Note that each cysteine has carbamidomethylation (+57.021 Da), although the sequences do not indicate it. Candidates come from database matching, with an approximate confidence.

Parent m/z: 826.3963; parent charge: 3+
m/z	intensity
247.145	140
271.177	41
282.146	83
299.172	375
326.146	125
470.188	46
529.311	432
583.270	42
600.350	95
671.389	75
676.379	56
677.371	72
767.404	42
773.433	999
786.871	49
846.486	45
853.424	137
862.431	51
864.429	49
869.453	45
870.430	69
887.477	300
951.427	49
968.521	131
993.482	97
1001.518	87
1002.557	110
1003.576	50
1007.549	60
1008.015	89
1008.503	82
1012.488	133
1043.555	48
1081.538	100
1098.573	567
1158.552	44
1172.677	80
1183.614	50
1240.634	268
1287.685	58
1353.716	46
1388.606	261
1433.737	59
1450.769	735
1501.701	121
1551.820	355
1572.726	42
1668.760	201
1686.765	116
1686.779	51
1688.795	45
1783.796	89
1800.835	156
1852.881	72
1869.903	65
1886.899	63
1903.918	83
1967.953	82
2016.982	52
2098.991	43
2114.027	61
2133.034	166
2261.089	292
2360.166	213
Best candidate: IVVMMYDDIANNPNNPFPGSIR
Match probability: 90%
Also possible: none close
Elemental formula: C109H169N29O33S2
Theoretical neutral mass: 2476.1879 Da
Matched intensity: 36%
Bond coverage: 6 of 21
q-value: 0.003
Observed mass: 2476.167 Da
Stretches of unproven order: I1-N12, P18-R22
Peak identities: 773.433 is y7; 1098.573 is y10; 529.311 is y5; 299.172 is internal IAN; 887.477 is y8; 326.146 is internal NNP; 1686.765 is b15-H2O; 1081.538 is y10-NH3; 1001.518 is y9; 676.379 is y6; 1572.726 is b14-H2O; 271.177 is y2-NH3

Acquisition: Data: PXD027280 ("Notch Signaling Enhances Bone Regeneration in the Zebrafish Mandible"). Species sampled: Danio rerio. The study asks how Notch signaling affects bone regeneration after mandibular injury in zebrafish, using pharmacological Notch inhibition and conditional transgenic Notch stimulation. Proteomics of the regenerating mandible tissue was used to examine how Notch shapes the metabolic landscape of the callus. The sample: material: regenerating mandible tissue. The digesting enzyme was trypsin. Instrument | Q Exactive HF. Peaks come from MaxQuant's processed lists, in which most multiply charged fragments are given as 1+.